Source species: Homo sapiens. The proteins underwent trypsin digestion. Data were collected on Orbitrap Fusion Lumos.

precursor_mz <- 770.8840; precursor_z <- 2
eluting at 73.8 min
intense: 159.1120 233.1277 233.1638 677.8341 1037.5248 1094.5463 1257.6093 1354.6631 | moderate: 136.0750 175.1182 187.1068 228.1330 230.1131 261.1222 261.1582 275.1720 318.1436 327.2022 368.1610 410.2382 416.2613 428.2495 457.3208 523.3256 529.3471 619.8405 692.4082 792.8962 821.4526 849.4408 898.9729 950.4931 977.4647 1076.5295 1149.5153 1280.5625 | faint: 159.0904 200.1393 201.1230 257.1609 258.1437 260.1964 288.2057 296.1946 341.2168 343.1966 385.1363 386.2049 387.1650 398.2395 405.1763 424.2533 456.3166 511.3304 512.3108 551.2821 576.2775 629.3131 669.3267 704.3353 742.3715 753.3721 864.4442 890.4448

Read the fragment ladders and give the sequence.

The precursor is at m/z 770.8840, its charge is 2+, and its neutral mass is 1539.753 Da.

The y-ion series, read from the C-terminus, with a start of 19.018 (water plus a proton):
y1 175.1182: +156.1004 = R
y2 288.2057: +113.0875 = L/I
y3 416.2613: +128.0556 = Q
y4 529.3471: +113.0858 = L/I
y5 692.4082: +163.0611 = Y
y6 821.4526: +129.0444 = E
y7 950.4931: +129.0405 = E
y8 1037.5248: +87.0317 = S
y9 1094.5463: +57.0215 = G
y10 1257.6093: +163.0630 = Y
y11 1354.6631: +97.0538 = P
Delta (MH+ - last y): 186.10 = possibly W, or S + V

Combined: <186.10>PYGSEEYLQLR. These steps give only the mass of each gap. Any L could be I.

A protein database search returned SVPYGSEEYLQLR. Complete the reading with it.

186.10 Da is SV, whose residues add up to 186.100.
The whole peptide comes to 1539.757 Da, against 1539.753 measured.

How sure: almost certain
Identified fragments:
immonium Y	136.0750
a2	159.1120
y1	175.1182
b2	187.1068
int PY-CO	233.1277
int PY	261.1222
y2	288.2057
int PYG	318.1436
int PYGS	405.1763
y3	416.2613
y4	529.3471
y10++	629.3131
y11-NH3++	669.3267
y11++	677.8341
y5	692.4082
y6	821.4526
y7	950.4931
y8	1037.5248
y9-H2O	1076.5295
y9	1094.5463
y10	1257.6093
y11	1354.6631
Likely interfering peptide: FIMGDSSVQDQWK (2+, m/z 770.86): b2 261.1582, y4 576.2775, y5 704.3353, y8 977.4647, y10 1149.5153, y11 1280.5625